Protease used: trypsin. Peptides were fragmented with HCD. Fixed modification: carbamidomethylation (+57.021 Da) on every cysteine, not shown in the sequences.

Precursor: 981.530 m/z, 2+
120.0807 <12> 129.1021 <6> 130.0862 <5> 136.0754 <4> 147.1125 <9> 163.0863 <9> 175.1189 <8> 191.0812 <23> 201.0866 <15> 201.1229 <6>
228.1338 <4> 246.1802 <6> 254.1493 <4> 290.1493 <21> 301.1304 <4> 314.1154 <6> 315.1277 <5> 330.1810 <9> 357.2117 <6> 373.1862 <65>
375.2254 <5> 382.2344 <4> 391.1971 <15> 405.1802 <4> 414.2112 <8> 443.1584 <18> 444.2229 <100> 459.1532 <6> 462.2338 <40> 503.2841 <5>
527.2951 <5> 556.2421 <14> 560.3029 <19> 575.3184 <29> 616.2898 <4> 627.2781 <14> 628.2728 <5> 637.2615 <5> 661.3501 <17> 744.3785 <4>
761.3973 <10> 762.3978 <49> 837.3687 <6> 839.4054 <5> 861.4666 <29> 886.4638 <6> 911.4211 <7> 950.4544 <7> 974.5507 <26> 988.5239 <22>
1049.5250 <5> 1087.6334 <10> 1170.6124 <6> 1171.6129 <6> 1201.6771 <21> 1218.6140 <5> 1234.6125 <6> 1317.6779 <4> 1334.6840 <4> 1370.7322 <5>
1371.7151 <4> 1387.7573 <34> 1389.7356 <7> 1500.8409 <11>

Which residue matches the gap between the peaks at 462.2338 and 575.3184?
For a gap of 113.0846, the match is leucine or isoleucine (L/I), with residue mass 113.0841.

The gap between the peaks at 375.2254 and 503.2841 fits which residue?
The residue mass of glutamine (Q) is 128.0586, which matches the gap of 128.0587.

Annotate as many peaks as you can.
120.0807 → imm(F)
129.1021 → y1-18
130.0862 → y1-17
147.1125 → y1
163.0863 → a1
191.0812 → b1
201.1229 → int VT
228.1338 → int NL
246.1802 → y2
290.1493 → b2
301.1304 → int WN
315.1277 → int GQE
357.2117 → y3-18
373.1862 → b3-18
375.2254 → y3
391.1971 → b3
414.2112 → int IWN
444.2229 → b4-18
462.2338 → b4
503.2841 → y4
527.2951 → int IWNL
560.3029 → y5
575.3184 → b5
661.3501 → y6
761.3973 → b6
762.3978 → y7
861.4666 → y8
974.5507 → y9
988.5239 → b8
1087.6334 → y10
1201.6771 → y11
1370.7322 → y12-17
1387.7573 → y12
1500.8409 → y13

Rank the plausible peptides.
{"[+43.0058]-FVTAIWNLLVTTGQEVK": "99%"}

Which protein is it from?
Exportin-2 (CSE1L, P55060), residues 293 to 309.

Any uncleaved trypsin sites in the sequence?
Zero.

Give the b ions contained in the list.
b1, b2, b3, b4, b5, b6 and b8.